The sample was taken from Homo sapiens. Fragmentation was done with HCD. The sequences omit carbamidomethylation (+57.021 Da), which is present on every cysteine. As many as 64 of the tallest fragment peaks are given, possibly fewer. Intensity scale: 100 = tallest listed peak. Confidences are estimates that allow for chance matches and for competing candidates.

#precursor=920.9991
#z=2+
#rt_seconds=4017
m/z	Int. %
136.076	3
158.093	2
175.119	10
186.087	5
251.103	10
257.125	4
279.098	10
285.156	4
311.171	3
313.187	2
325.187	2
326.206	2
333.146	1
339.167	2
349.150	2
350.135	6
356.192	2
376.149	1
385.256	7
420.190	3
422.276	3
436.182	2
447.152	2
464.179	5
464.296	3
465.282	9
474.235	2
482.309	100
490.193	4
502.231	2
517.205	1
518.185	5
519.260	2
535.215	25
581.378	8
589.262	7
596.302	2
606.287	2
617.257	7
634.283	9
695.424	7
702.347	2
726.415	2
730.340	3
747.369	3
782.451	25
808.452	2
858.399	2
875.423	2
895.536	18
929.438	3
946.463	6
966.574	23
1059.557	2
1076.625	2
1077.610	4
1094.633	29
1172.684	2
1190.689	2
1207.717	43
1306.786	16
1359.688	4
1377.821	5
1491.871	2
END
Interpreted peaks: 175.119 is y1 +R, 385.256 is y3 +PL, 482.309 is y4 +P, 581.378 is y5 +V, 695.424 is y6 +N, 782.451 is y7 +S, 895.536 is y8 +L, 966.574 is y9 +A, 1094.633 is y10 +Q, 1207.717 is y11 +L, 1306.786 is y12 +V, 1377.821 is y13 +A, 1491.871 is y14 +N, 279.098 is b2 +DY, 350.135 is b3 +A, 464.179 is b4 +N, 535.215 is b5 +A, 634.283 is b6 +V, 747.369 is b7 +L, 875.423 is b8 +Q, 946.463 is b9 +A, 1059.557 is b10 +L, 1359.688 is b13 +SNV, 158.093 is y1-NH3, 464.296 is y4-H2O, 465.282 is y4-NH3, 1076.625 is y10-H2O, 1077.610 is y10-NH3, 1190.689 is y11-NH3, 447.152 is b4-NH3, 517.205 is b5-H2O, 518.185 is b5-NH3, 617.257 is b6-NH3, 730.340 is b7-NH3, 858.399 is b8-NH3, 929.438 is b9-NH3, 251.103 is a2, 436.182 is a4, 606.287 is a6, 186.087 is int AN, 257.125 is int ANA, 285.156 is int NAV, 311.171 is int NVP, 313.187 is int LQA, 349.150 is int YAN, 356.192 is int ANAV, 420.190 is int YANA, 136.076 is immonium Y
Likeliest peptide: DYANAVLQALSNVPPLR - near certain, 99%
Mods: none
Error: -0.4 ppm
Matched intensity: 93%
Protein: Ubiquitin carboxyl-terminal hydrolase 39 (USP39, Q53GS9)
Protein's organism: Homo sapiens
Observed mass: 1839.984 Da
Order not shown by the fragments: D1-Y2, P15-L16